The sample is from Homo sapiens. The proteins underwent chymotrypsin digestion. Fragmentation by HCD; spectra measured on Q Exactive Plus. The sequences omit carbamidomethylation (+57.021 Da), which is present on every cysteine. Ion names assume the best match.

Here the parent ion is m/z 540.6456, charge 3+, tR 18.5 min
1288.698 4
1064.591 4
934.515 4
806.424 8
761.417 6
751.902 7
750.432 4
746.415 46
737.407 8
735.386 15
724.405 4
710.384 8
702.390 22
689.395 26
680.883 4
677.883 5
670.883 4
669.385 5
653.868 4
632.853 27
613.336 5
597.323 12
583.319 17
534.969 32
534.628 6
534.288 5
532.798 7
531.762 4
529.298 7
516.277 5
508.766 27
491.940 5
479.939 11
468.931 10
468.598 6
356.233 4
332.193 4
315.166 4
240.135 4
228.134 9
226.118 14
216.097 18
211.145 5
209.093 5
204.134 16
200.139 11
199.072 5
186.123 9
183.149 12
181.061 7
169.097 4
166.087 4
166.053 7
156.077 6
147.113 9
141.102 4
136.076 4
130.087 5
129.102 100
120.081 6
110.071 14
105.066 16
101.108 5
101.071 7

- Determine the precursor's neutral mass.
  A neutral mass of 1618.915 Da follows from (m/z − 1.00728) × 3.

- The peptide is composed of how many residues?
  Peptide length = 15 residues.

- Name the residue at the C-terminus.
  K (lysine).

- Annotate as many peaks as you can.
  147.11 (y1+ +K), 204.13 (y2+ +G), 332.19 (y3+ +Q), 516.28 (y5+ +PS), 613.34 (y6+ +P), 710.38 (y7+ +P), 1064.59 (y10+ +PRT), 532.80 (y10++), 583.32 (y11++ +T), 632.85 (y12++ +V), 689.40 (y13++ +I), 746.42 (y14++ +N), 356.23 (b3+ +KNI), 737.41 (b14++), 129.10 (y1-H2O+), 130.09 (y1-NH3+), 186.12 (y2-H2O+), 315.17 (y3-NH3+), 680.88 (y13-NH3++), 226.12 (b2-NH3+), 101.11 (a1+), 534.97 (precursor-NH3+++), 101.07 (Imm-Q)

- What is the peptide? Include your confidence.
  #1 KNIVTPRTPPPSQGK [99%]

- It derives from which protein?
  Myelin basic protein (MBP, P02686), residues 225 to 239.

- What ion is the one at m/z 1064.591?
  The peak at m/z 1064.591 is the ion y10+, which here means the last 10 residues (PRTPPPSQGK), charge 1+.